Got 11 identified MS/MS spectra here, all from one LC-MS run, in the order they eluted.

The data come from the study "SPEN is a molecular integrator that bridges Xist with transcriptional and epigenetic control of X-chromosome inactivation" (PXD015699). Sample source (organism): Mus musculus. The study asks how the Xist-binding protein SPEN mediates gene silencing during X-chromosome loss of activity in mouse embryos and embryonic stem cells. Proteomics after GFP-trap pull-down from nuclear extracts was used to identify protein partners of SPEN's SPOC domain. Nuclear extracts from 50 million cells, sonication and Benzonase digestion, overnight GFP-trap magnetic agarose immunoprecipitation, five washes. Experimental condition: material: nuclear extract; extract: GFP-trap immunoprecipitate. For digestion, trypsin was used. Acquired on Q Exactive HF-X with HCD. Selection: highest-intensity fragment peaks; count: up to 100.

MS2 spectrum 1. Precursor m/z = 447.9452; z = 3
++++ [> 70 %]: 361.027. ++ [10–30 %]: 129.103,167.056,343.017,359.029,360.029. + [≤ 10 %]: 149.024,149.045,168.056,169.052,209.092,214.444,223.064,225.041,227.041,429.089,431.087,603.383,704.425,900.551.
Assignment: NKAKPVTTNLKK - 90%
Ion assignments:
129.103	y1-H2O
603.383	y5
704.425	y6
900.551	y8

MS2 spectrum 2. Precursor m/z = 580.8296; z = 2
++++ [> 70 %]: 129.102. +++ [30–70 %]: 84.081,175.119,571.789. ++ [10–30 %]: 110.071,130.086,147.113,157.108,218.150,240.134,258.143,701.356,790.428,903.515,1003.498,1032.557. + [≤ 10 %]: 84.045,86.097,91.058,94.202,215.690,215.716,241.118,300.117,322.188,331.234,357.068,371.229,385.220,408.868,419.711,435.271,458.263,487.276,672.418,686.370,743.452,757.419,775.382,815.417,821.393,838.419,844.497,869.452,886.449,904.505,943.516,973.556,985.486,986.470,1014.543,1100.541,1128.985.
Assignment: KELSEVEKAK - 99%
Ion assignments:
84.045	E-H2O immonium
84.081	K-NH3 immonium
86.097	L/I immonium
129.102	y1-H2O
130.086	y1-NH3
147.113	y1
218.150	y2
240.134	b2-H2O
241.118	b2-NH3
258.143	b2
371.229	b3
458.263	b4
686.370	b6
790.428	y7
815.417	b7
903.515	y8
943.516	b8
1014.543	b9
1032.557	y9
Looks chimeric with: RVETSQHFR, charge 2, m/z 580.30; its peaks: y1 175.119, y2 322.188, b3 385.220, b6 701.356, y6 775.382, b7 838.419, b8 985.486, y8 1003.498

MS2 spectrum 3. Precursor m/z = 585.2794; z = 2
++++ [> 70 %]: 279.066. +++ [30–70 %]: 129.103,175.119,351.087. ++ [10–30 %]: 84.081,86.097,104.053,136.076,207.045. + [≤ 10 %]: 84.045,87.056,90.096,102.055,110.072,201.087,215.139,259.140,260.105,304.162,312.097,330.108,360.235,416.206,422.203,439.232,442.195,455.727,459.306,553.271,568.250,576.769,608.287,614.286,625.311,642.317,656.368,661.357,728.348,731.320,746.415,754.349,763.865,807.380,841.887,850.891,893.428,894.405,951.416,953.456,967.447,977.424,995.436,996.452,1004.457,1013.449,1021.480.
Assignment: MQREWYTR - 99%
Ion assignments:
84.045	E-H2O immonium
102.055	E immonium
104.053	M immonium
136.076	Y immonium
175.119	y1
259.140	y2-NH3
260.105	b2
416.206	b3
422.203	y3-NH3
439.232	y3
455.727	y6(2+)
576.769	precursor-NH3(2+)
608.287	y4-NH3
625.311	y4
731.320	b5
754.349	y5
893.428	y6-NH3
894.405	b6
967.447	a7
977.424	b7-H2O
995.436	b7
1021.480	y7-NH3

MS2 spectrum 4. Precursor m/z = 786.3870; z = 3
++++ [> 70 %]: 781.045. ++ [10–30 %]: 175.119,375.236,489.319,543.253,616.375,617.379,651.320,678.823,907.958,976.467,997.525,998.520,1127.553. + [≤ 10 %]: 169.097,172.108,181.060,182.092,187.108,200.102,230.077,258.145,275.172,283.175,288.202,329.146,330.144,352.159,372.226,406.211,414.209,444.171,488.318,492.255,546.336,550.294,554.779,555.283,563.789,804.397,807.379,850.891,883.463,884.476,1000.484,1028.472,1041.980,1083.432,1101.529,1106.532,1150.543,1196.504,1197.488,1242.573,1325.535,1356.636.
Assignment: RQEELRRMEELHSQEMQK - 90%
Ion assignments:
258.145	y2-NH3
275.172	y2
406.211	y3
414.209	b3
543.253	b4
550.294	b8(2+)
804.397	b12(2+)
907.958	y14(2+)
976.467	b15(2+)
1000.484	y8
1028.472	y16-NH3(2+)
1041.980	b16(2+)
Looks chimeric with: VDNDENEHQLSLR, charge 2, m/z 784.87; its peaks: y1 175.119, y2 288.202, b3 329.146, y3 375.236, b4 444.171, y4 488.318, y5 616.375

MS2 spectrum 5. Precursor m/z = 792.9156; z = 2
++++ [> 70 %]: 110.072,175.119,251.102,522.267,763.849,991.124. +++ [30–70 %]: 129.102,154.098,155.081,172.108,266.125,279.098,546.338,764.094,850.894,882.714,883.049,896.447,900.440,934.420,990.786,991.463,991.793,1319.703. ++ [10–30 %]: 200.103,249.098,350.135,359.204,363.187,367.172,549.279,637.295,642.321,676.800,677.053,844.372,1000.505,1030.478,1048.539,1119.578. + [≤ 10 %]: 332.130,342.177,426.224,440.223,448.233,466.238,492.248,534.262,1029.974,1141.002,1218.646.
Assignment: HQTVASTPLTSVTDK - 90%
Ion assignments:
110.072	H immonium
129.102	y1-H2O
249.098	b2-NH3
266.125	b2
363.187	y3
367.172	b3
448.233	b4-H2O
466.238	b4
549.279	y5
1048.539	y10
1119.578	y11
1218.646	y12
1319.703	y13

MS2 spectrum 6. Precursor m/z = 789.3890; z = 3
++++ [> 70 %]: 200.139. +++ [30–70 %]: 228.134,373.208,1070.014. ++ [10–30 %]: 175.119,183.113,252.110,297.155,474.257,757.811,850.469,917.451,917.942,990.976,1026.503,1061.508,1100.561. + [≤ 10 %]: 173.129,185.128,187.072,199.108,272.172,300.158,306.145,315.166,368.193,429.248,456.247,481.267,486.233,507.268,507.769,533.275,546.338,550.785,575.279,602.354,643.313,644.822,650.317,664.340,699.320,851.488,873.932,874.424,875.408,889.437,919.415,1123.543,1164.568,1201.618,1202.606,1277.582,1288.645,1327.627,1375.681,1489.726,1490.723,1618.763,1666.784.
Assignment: NLSAFSKENSSTSYTFKTPEK - 99%
Ion assignments:
199.108	internal TP
200.139	a2
228.134	b2
297.155	b3-H2O
306.145	internal SAF
315.166	b3
368.193	b4-H2O
373.208	y3
456.247	y4-H2O
474.257	y4
507.268	y8(2+)
507.769	y8(2+) M+1
533.275	b5
550.785	y9(2+)
602.354	y5
644.822	y11(2+)
850.469	y7
873.932	y15(2+)
917.451	y16(2+)
990.976	y17(2+)
1026.503	y18(2+)
1061.508	b10-NH3
1070.014	y19(2+)
1100.561	y9
1201.618	y10
1288.645	y11
1375.681	y12
1489.726	y13
1490.723	y13 M+1
1618.763	y14

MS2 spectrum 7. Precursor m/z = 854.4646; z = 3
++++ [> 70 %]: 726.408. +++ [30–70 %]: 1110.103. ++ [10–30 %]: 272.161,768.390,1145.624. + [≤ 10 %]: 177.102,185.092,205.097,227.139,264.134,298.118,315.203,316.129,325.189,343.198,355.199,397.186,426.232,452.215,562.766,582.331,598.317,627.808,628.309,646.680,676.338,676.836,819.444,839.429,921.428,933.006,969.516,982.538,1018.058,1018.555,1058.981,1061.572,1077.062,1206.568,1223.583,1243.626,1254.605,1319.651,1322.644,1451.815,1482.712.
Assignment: TAVAPSAVNLADPRTPAASAVNLAGAR - 90%
Ion assignments:
185.092	internal PS
272.161	b3
315.203	a4
325.189	b4-H2O
343.198	b4
355.199	internal VAPS
598.317	b7
726.408	y15(2+)
819.444	y17(2+)
933.006	y19(2+)
982.538	y20(2+)
1018.058	y21(2+)
1018.555	y21(2+) M+1
1061.572	y22(2+)
1110.103	y23(2+)
1145.624	y24(2+)
1451.815	y15

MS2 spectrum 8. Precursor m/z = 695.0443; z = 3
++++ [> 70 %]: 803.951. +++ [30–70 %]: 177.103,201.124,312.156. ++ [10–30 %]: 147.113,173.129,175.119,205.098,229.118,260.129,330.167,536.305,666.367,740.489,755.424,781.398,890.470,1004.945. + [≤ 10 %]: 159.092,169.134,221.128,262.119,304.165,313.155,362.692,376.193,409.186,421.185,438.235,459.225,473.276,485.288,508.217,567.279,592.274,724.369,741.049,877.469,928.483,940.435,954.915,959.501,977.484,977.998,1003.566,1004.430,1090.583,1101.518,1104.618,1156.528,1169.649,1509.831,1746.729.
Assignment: DITFPPGSVEATQPVLKQR - 90%
Ion assignments:
175.119	y1
201.124	a2
229.118	b2
312.156	b3-H2O
330.167	b3
438.235	internal PPGSV
459.225	b4-H2O
485.288	y8(2+)
567.279	internal PPGSVE
740.489	y6
755.424	y14(2+)
803.951	y15(2+)
877.469	y16(2+)
1169.649	y10
1509.831	y14

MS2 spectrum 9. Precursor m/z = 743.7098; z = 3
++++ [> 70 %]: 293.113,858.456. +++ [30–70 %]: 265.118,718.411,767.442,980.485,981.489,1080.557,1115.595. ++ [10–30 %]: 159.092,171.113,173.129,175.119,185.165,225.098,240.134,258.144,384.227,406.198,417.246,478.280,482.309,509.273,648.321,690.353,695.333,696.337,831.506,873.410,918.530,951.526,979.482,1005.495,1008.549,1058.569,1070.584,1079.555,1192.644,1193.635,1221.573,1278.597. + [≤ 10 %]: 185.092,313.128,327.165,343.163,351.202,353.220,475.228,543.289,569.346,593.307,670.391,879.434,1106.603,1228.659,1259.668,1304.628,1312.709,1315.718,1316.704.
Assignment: TGRDLFSLDSEGPSPTSPPLR - 99%
Ion assignments:
175.119	y1
384.227	y7(2+)
482.309	y4
543.289	b5
569.346	y5
670.391	y6
690.353	b6
767.442	y7
951.526	y9
1005.495	b9
1008.549	y10
1221.573	b11
1278.597	b12

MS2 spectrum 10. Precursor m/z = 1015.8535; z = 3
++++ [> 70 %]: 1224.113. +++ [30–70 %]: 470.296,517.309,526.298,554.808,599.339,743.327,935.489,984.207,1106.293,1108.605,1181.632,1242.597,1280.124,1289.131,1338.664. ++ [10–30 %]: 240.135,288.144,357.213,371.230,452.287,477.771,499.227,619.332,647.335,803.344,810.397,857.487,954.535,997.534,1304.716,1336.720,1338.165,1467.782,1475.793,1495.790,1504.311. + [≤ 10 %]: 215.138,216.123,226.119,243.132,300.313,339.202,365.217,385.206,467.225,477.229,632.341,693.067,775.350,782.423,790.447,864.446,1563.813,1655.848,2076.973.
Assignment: LEKVEPTPEESQDMKALQKELEQFAK - 90%
Ion assignments:
215.138	a2
243.132	b2
339.202	internal EKV-H2O
357.213	internal EKV
365.217	y3
371.230	b3
452.287	b4-H2O
470.296	b4
599.339	b5
782.423	y13(2+)
864.446	y7
1224.113	y21(2+)
1280.124	y22-NH3(2+)
1304.716	y11
1338.165	y23(2+)
1338.664	y23(2+) M+1

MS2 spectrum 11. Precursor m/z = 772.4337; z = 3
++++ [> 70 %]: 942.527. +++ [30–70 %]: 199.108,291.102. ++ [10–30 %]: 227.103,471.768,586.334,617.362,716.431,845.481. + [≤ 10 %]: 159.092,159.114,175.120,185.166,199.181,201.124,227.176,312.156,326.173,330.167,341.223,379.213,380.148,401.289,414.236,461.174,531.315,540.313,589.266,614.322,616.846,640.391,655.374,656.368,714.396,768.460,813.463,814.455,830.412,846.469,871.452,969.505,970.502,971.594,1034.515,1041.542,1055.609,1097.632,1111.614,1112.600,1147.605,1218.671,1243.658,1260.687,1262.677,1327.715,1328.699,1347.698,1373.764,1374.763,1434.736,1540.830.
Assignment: LIKDGIQLSEYLPEVTDLLR - 99%
Ion assignments:
175.120	y1
199.108	internal PE-CO
199.181	a2
201.124	internal LS
227.103	internal PE
227.176	b2
312.156	internal LSE-H2O
326.173	internal PEV
330.167	internal LSE
380.148	internal SEY
401.289	y3
414.236	y7-H2O(2+)
471.768	y8(2+)
540.313	b10-H2O(2+)
617.362	y5
716.431	y6
768.460	b7
845.481	y7
942.527	y8
1055.609	y9
1097.632	b10
1218.671	y10
1243.658	b11-NH3
1260.687	b11
1347.698	y11
1373.764	b12
1374.763	b12 M+1
1434.736	y12